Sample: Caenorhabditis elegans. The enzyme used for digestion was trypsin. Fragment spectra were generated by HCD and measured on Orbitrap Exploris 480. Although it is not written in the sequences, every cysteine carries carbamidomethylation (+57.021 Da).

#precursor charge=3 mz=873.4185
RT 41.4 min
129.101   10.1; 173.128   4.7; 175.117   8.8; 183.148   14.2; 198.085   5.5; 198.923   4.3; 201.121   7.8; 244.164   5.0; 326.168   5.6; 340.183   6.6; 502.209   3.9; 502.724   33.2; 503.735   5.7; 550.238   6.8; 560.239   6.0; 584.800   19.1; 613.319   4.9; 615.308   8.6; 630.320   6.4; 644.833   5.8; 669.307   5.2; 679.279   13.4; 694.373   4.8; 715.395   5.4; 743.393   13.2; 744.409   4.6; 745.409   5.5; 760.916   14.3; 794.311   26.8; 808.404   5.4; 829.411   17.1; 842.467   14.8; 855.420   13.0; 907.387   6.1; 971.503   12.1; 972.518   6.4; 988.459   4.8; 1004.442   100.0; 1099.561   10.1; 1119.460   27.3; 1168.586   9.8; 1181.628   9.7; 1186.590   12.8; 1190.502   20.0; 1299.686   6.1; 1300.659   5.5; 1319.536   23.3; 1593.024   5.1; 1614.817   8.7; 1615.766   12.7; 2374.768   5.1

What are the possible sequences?
#1 KPSGPYIVEQSIEADPIDENTCR	0.99

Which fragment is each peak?
173.128 internal-SI-CO | 175.117 y1 | 201.121 internal-SI | 326.168 internal-DPI | 502.724 y8++ | 550.238 y4 | 560.239 y9++ | 584.800 b11-H2O++ | 615.308 internal-PSGPYI | 630.320 b6 | 679.279 y5 | 743.393 b7 | 794.311 y6 | 842.467 b8 | 907.387 y7 | 971.503 b9 | 1004.442 y8 | 1099.561 b10 | 1119.460 y9 | 1168.586 b11-H2O | 1186.590 b11 | 1190.502 y10 | 1299.686 b12 | 1319.536 y11 | 1614.817 b15

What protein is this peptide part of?
REST corepressor rcor-1 (rcor-1, Q95Y41), residues 374 to 396.